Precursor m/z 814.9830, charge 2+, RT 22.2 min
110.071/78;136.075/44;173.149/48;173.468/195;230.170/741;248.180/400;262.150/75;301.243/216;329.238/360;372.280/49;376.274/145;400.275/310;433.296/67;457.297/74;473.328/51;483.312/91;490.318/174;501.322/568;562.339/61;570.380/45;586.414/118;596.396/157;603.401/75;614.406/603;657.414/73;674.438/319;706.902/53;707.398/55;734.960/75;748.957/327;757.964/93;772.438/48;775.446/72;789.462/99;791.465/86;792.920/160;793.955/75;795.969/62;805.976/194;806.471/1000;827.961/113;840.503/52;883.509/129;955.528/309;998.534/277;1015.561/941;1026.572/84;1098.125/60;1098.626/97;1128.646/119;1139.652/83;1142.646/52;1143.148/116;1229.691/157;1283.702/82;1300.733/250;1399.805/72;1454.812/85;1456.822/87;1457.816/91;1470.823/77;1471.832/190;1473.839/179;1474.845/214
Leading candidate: [TMT6plex]-VATLPEDALK[TMT6plex]N
Posterior probability: 99%
Mods: a TMT 6/10/11-plex tag on the N-terminus and a TMT 6/10/11-plex tag on K10
Elemental formula: C67[13C]8H127N15[15N]2O22
Calculated mass: 1627.9551 Da
Bond coverage: 9 of 10
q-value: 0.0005
Protein: Saccharopine dehydrogenase [NAD(+), L-lysine-forming] (CTHT_0060440, G0SF14)
Protein's organism: Chaetomium thermophilum
Neutral mass: 1627.951 Da
Stretches of unproven order: P5-E6
Assignments:
490.318 → y2 +K[TMT6plex]N
603.401 → y3 +L
674.438 → y4 +A
789.462 → y5 +D
1015.561 → y7 +PE
1128.646 → y8 +L
1229.691 → y9 +T
1300.733 → y10 +A
329.238 → b1 +[TMT6plex]-V
400.275 → b2 +A
501.322 → b3 +T
614.406 → b4 +L
840.503 → b6 +PE
955.528 → b7 +D
1026.572 → b8 +A
1139.652 → b9 +L
748.957 → b10^2+ +K[TMT6plex]
657.414 → y4-NH3
772.438 → y5-NH3
998.534 → y7-NH3
1283.702 → y10-NH3
483.312 → b3-H2O
596.396 → b4-H2O
301.243 → a1
372.280 → a2
473.328 → a3
586.414 → a4
805.976 → p-H2O^2+
806.471 → p-NH3^2+
883.509 → int PEDALK[TMT6plex]
230.170 → tag ion

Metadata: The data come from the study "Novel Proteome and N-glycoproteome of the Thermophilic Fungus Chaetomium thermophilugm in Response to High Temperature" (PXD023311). Sample from Thermochaetoides thermophila. The sample: strain: CGMCC 3.17990; material: mycelium; medium: CCM medium; time: 3 days growth; temperature: 30, 50 and 55 °C mixed in one TMT set; fraction: 16. The sample was digested using trypsin. Which instrument and fragmentation? Q Exactive Plus and HCD.